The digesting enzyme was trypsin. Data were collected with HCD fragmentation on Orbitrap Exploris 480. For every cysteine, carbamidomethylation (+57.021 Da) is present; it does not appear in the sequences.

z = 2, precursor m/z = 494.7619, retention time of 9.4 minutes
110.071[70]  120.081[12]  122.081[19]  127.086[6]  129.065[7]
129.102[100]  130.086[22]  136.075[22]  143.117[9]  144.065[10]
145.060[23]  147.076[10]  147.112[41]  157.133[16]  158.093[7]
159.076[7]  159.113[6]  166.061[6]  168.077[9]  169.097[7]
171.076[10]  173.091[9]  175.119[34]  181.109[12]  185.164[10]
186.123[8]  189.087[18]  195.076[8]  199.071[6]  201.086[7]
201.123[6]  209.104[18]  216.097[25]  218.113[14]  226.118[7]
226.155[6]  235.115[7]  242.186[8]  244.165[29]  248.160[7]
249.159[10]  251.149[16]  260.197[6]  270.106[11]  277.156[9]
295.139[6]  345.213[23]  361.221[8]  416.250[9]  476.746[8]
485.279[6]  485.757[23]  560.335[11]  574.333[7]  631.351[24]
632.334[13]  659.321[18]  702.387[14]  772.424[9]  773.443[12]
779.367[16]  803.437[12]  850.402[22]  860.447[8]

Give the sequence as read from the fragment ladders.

The precursor's neutral mass is 987.509 Da, given m/z 494.7619 and charge 2+.

y series | from C-terminus | start H2O + H+ (19.018):
y1 175.119: +156.101 = R
y3 361.221: +186.102 = a gap, perhaps S + V
y5 574.333: +213.112 = a gap, perhaps G + R, or N + V
y6 631.351: +57.018 = G
y7 702.387: +71.036 = A
y8 803.437: +101.050 = T
y9 860.447: +57.010 = G
From the last y ion to the intact peptide (MH+): 128.07 = Q

Reading, N- to C-terminus: QGTAG(213.112 Da)(186.102 Da)R (unresolved stretches are given as masses).

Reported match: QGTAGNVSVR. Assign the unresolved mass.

213.112: NV, 213.111 by calculation
186.102: SV, 186.100 by calculation
Calculated mass 987.510 Da; observed 987.509 Da.

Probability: 99%
Peak assignments: 158.093: a2+, 168.077: b2-H2O+, 175.119: y1+, 270.106: b3-NH3+, 361.221: y3+, 485.757: parent-H2O++, 574.333: y5+, 631.351: y6+, 702.387: y7+, 803.437: y8+, 860.447: y9+